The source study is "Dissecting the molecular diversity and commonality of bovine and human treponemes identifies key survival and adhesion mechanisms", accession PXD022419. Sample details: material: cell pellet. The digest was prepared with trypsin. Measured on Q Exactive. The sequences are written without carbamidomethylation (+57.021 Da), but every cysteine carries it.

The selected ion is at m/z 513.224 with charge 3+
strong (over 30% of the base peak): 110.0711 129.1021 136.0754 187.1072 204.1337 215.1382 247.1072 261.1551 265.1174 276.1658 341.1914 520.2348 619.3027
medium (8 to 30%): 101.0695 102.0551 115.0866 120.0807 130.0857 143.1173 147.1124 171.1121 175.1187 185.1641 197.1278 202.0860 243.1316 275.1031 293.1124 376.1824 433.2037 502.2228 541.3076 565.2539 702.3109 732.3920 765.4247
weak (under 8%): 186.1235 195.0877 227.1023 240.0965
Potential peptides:
* DVM[Oxidation]PETFHSSDTR 0.90
Chemical formula: C63H96N18O25S
Intensity explained: 20%
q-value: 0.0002
Source protein: Aminopeptidase (HMPREF9195_01601, A0AA87NSB9)
Measured neutral mass: 1536.650 Da
Order taken from the database: D1-F7, S9-D11
Assignments:
102.0551	E immonium
110.0711	H immonium
120.0807	F immonium
175.1187	y1
187.1072	a2
276.1658	y2
565.2539	y5
702.3109	y6
Further peaks fit a co-eluting peptide: EYIVSGDGGK, charge 2, m/z 512.75; its peaks: y1 147.1124, y2 204.1337, y3 261.1551, b2 293.1124, y4 376.1824, y5 433.2037, y6 520.2348, y7 619.3027, y8 732.3920